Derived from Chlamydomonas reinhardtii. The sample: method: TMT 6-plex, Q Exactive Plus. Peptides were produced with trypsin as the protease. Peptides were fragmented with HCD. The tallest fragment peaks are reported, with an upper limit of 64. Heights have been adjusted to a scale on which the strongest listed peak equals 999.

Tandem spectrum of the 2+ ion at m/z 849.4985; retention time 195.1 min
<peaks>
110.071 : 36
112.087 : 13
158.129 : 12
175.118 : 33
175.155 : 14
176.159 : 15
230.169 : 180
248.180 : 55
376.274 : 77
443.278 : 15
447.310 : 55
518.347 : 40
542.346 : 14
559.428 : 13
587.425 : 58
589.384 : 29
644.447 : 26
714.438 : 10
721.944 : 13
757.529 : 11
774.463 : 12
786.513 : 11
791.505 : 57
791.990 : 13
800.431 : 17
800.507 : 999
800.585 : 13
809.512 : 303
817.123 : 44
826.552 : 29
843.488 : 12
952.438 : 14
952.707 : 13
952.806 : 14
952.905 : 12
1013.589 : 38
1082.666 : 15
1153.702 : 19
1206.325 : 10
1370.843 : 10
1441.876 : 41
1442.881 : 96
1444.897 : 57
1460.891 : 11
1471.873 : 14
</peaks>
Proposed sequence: (tmt)-K(tmt)GLS(ph)NAAAAK(tmt) 99%
Chemical formula: C63[13C]12H132N16[15N]3O22P
Precursor error: -1.2 ppm
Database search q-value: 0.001
Protein match: Uncharacterized protein (CHLRE_02g084150v5, A0A2K3E0P6)
Protein positions: 2207-2216
Protein's organism: Chlamydomonas reinhardtii
Neutral mass: 1696.982 Da
Marked peaks: 230.169 tag ion; 376.274 y1; 447.310 y2; 518.347 y3; 559.428 a1; 587.425 b1; 589.384 y4; 644.447 b2; 757.529 b3; 774.463 y6; 800.507 parent-H3PO4^2+; 826.552 b4-H3PO4; 843.488 y7-H3PO4; 1013.589 y9-H3PO4; 1082.666 b7-H3PO4; 1153.702 b8-H3PO4